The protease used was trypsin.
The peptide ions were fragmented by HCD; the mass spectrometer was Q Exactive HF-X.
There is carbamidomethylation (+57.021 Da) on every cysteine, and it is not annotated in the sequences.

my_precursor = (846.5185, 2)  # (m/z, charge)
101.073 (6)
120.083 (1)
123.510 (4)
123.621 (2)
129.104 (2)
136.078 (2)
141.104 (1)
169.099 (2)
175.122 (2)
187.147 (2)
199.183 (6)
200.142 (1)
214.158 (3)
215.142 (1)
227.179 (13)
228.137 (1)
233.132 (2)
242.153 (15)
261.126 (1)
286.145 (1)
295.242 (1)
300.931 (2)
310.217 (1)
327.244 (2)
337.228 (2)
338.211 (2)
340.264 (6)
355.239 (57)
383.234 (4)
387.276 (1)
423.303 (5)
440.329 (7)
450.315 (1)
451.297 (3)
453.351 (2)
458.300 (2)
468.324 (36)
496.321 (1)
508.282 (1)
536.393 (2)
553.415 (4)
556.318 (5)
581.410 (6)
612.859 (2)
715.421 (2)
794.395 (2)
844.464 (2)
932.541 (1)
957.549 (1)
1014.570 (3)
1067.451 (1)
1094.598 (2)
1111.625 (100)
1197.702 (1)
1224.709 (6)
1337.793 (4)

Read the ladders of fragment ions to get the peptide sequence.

Precursor m/z = 846.5185, charge = 2+, neutral mass = 1691.022 Da.

y series, C-terminal end first, starting from the mass of water plus a proton (19.018):
y1 175.122: +156.104 = R
y3 387.276: +212.154 = a gap (could be L/I + V, in either order)
y ion 715.421: +328.145 = an open gap
y ion 844.464: +129.043 = E
y ion 957.549: +113.085 = L/I
y ion 1014.570: +57.021 = G
y ion 1111.625: +97.055 = P
y ion 1224.709: +113.084 = L/I
y ion 1337.793: +113.084 = L/I
The whole peptide (MH+) lies 354.24 above the last y ion, matching an open gap

Here is the b series, read from the N-terminus and starting from a proton (1.007):
b2 227.179: +226.172 = a mass that would fit L/I + L/I
b3 355.239: +128.060 = Q
b4 468.324: +113.085 = L/I
b5 581.410: +113.086 = L/I

Reading, N- to C-terminus: (226.172 Da)QLLPGLE(328.145 Da)(212.154 Da)R (unresolved stretches are given as masses). L stands for leucine or isoleucine, which have the same mass.

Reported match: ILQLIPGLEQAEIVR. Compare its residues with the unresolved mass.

The gap of 226.172 is IL, calculated 226.168.
The gap of 328.145 is QAE, calculated 328.138.
The gap of 212.154 is IV, calculated 212.152.
The whole peptide comes to 1690.998 Da, against 1691.022 measured.

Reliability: 99%
Peaks accounted for: [(175.122, "y1"), (387.276, "y3"), (715.421, "y6"), (844.464, "y7"), (957.549, "y8"), (1014.570, "y9"), (1111.625, "y10"), (556.318, "y10^2+"), (1224.709, "y11"), (612.859, "y11^2+"), (1337.793, "y12"), (227.179, "b2"), (355.239, "b3"), (468.324, "b4"), (581.410, "b5"), (1094.598, "y10-17"), (337.228, "b3-18"), (338.211, "b3-17"), (450.315, "b4-18"), (451.297, "b4-17"), (199.183, "a2"), (327.244, "a3"), (440.329, "a4"), (553.415, "a5"), (214.158, "internal LQ-28"), (242.153, "internal LQ"), (101.073, "immonium Q")]